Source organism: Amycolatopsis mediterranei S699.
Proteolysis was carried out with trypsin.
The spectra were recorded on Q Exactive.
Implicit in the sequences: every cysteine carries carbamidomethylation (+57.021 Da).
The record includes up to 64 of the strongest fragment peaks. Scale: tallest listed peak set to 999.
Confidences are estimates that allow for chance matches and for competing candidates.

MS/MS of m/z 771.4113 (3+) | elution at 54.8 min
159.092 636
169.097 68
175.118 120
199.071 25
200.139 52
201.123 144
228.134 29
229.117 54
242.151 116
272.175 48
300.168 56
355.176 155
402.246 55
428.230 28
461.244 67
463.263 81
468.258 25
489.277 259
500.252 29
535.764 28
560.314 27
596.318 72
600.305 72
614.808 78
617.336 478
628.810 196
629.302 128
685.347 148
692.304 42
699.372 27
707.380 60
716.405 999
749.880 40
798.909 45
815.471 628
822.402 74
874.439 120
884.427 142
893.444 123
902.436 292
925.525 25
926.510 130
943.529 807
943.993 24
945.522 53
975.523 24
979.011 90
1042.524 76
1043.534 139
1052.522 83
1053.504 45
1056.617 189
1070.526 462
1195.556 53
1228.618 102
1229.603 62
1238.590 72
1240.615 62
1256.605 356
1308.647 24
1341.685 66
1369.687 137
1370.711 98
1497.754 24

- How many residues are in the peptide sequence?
  20 residues in total.

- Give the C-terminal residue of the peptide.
  R = arginine.

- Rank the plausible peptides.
  ESFGDRPIPAWLQVVQSNLR
Estimated probability: 99%
Could also be: nothing close

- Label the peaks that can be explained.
  175.118 -> y1 +R; 402.246 -> y3 +NL; 489.277 -> y4 +S; 617.336 -> y5 +Q; 716.405 -> y6 +V; 815.471 -> y7 +V; 943.529 -> y8 +Q; 1056.617 -> y9 +L; 692.304 -> b6; 902.436 -> b8 +PI; 500.252 -> b9++ +P; 1070.526 -> b10 +A; 535.764 -> b10++; 1256.605 -> b11 +W; 628.810 -> b11++; 1369.687 -> b12 +L; 685.347 -> b12++; 1497.754 -> b13 +Q; 798.909 -> b14++ +V; 600.305 -> y5-NH3; 300.168 -> y5-H2O++; 699.372 -> y6-NH3; 925.525 -> y8-H2O; 926.510 -> y8-NH3; 463.263 -> y8-H2O++; 199.071 -> b2-H2O; 884.427 -> b8-H2O; 1052.522 -> b10-H2O; 1053.504 -> b10-NH3; 1238.590 -> b11-H2O; 874.439 -> a8; 1042.524 -> a10; 1341.685 -> a12; 169.097 -> internal PA; 200.139 -> internal QV-CO; 228.134 -> internal QV; 242.151 -> internal LQ; 355.176 -> internal PAW; 428.230 -> internal WLQ; 468.258 -> internal IPAW; 596.318 -> internal PAWLQ; 159.092 -> immonium W

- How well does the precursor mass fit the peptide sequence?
  Against the calculated m/z of 771.4097, the error is +2.1 ppm.

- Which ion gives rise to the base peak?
  m/z 716.405 is labelled y6, which refers to the last 6 residues (VQSNLR), charge 1+.